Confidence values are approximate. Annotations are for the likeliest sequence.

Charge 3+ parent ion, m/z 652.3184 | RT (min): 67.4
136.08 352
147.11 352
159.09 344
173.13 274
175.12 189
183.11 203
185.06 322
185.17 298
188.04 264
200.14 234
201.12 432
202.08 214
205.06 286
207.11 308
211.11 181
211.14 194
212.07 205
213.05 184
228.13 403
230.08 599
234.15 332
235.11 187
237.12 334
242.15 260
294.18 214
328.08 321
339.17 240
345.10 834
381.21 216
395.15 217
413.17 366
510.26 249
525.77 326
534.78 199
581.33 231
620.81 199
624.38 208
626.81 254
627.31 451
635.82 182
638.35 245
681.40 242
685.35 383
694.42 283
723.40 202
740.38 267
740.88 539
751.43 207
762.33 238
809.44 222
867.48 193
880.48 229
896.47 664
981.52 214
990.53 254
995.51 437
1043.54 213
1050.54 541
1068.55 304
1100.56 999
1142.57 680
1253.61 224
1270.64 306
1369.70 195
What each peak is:
- y1 +K, 147.11
- y2 +S, 234.15
- y3 +F, 381.21
- y4 +E, 510.26
- y5 +K, 638.35
- y6 +L, 751.43
- y7 +E, 880.48
- y8 +D, 995.51
- y9 +F, 1142.57
- y10 +Q, 1270.64
- y10(2+), 635.82
- y11 +V, 1369.70
- y11(2+), 685.35
- b2 +DN, 230.08
- b3 +D, 345.10
- y10-NH3, 1253.61
- y10-H2O(2+), 626.81
- y10-NH3(2+), 627.31
- y12-H2O(2+), 740.38
- y12-NH3(2+), 740.88
- b2-H2O, 212.07
- b2-NH3, 213.05
- b3-NH3, 328.08
- a2, 202.08
- internal-QV-CO, 200.14
- internal-FS-CO, 207.11
- internal-QV, 228.13
- internal-FS, 235.11
- internal-LQ, 242.15
Sequence: DNDLQVQFDELKEFSK
ID confidence: 99%
PTMs: none; Formula: C86H131N21O31; Precursor error: +0.7 ppm; Cleavages seen: 13 of 15; Observed mass: 1953.933 Da

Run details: Origin (species): Maribacter sp. MAR_2009_72. Conditions of this sample: strain: MAR_2009_72 (DSM 29384); material: cells; medium: HaHa_100V with 0.3 g/L casamino acids; treatment: galactose; dose: 2 g/L; time: harvest at OD600 0.25. Enzyme: trypsin. Instrument = Q Exactive HF; fragmentation = HCD.